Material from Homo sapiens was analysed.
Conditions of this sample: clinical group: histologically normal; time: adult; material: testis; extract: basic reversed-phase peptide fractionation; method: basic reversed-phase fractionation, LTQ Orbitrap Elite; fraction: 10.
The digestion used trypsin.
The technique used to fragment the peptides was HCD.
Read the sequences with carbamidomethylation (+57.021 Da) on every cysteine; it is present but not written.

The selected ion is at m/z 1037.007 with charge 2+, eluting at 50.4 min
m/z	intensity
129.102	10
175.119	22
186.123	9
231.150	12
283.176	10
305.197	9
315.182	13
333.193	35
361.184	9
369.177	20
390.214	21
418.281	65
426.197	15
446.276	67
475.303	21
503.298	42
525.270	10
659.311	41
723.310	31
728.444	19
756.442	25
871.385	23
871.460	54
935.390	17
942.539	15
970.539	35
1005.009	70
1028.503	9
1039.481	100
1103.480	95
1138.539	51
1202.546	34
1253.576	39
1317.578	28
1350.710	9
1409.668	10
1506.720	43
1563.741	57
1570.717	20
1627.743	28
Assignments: 175.12 = y1, 361.18 = y3, 723.31 = y6, 935.39 = y8, 1103.48 = y10, 1202.55 = y11, 1317.58 = y12, 1570.72 = y15, 1627.74 = y16, 186.12 = b2, 333.19 = b3, 446.28 = b4, 503.30 = b5, 756.44 = b8, 871.46 = b9, 970.54 = b10, 1350.71 = b14, 659.31 = y6-CH4SO, 1039.48 = y10-CH4SO, 1253.58 = y12-CH4SO, 1409.67 = y14-CH4SO, 1506.72 = y15-CH4SO, 1563.74 = y16-CH4SO, 315.18 = b3-H2O, 305.20 = a3, 418.28 = a4, 475.30 = a5, 728.44 = a8, 942.54 = a10, 1005.01 = precursor-CH4SO++, 1028.50 = precursor-NH3++, 369.18 = internal PGVD
Sequence: KGFIGPGVDVPAPDM[Oxidation]NTGER, very strong
Modified residues: oxidation on M15
Chemical formula: C89H141N25O30S
Monoisotopic mass: 2071.9997 Da
Cleavages seen: 11 of 19
Protein match: Glutamate dehydrogenase 2, mitochondrial (GLUD2, P49448)
Measured neutral mass: 2071.999 Da
Order not shown by the fragments: K1-G2, P6-V8, P11-A12, P13-D14, M15-T17, G18-E19